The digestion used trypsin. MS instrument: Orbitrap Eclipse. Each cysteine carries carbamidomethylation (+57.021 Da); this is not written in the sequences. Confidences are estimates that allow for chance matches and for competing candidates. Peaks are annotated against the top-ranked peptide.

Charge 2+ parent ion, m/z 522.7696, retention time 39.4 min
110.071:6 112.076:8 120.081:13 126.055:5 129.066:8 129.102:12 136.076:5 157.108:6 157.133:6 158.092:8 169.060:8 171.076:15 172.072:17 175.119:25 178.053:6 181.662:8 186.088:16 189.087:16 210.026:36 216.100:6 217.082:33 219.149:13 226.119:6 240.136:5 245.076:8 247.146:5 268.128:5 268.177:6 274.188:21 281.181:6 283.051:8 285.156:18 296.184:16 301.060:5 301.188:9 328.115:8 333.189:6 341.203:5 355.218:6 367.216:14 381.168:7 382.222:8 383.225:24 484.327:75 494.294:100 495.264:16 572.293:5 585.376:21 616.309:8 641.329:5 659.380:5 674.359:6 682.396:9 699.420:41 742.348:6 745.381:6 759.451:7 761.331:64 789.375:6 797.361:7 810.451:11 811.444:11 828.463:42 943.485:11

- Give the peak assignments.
  484.33 y4, 828.46 y7, 699.42 y6, 217.08 b2, 175.12 y1, 274.19 y2, 585.38 y5, 189.09 a2, 810.45 y7-H2O, 811.44 y7-NH3, 943.49 y8, 682.40 y6-NH3, 158.09 y1-NH3, 328.12 b3-H2O, 157.11 y1-H2O, 341.20 y6-H2O²⁺

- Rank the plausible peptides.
  - TDENTPLVR (confidence 99%)